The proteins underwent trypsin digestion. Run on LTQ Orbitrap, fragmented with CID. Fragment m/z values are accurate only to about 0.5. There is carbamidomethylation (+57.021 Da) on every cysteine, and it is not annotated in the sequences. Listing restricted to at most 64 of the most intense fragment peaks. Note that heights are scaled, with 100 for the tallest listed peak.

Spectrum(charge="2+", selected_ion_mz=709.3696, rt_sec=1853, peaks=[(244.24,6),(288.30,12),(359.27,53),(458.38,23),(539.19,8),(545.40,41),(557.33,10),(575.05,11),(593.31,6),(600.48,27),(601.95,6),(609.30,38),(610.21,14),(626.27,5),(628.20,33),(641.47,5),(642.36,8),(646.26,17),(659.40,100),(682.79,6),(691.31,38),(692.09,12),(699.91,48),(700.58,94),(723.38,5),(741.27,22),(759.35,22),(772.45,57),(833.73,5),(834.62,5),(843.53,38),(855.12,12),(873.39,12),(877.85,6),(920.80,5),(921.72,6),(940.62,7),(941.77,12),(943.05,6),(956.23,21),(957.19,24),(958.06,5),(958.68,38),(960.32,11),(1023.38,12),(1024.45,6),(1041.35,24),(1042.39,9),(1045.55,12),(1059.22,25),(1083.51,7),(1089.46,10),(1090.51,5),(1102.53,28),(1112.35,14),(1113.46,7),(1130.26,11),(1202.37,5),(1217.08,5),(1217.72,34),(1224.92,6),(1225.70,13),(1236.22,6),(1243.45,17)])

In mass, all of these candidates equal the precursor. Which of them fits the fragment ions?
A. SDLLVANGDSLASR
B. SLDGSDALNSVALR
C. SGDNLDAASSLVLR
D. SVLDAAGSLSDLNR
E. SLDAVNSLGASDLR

Choice B (SLDGSDALNSVALR).

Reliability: near certain, 99%
Matched peaks:
288.30 → y(2)
359.27 → y(3)
458.38 → y(4)
545.40 → y(5)
659.40 → y(6)
772.45 → y(7)
843.53 → y(8)
958.68 → y(9)
1045.55 → y(10)
1102.53 → y(11)
1217.72 → y(12)
609.30 → y(12)(2+)
646.26 → b(7)
759.35 → b(8)
873.39 → b(9)
960.32 → b(10)
641.47 → y(6)-18
642.36 → y(6)-17
940.62 → y(9)-18
600.48 → y(12)-18(2+)
557.33 → b(6)-18
628.20 → b(7)-18
741.27 → b(8)-18
1225.70 → b(13)-18
700.58 → prec-18(2+)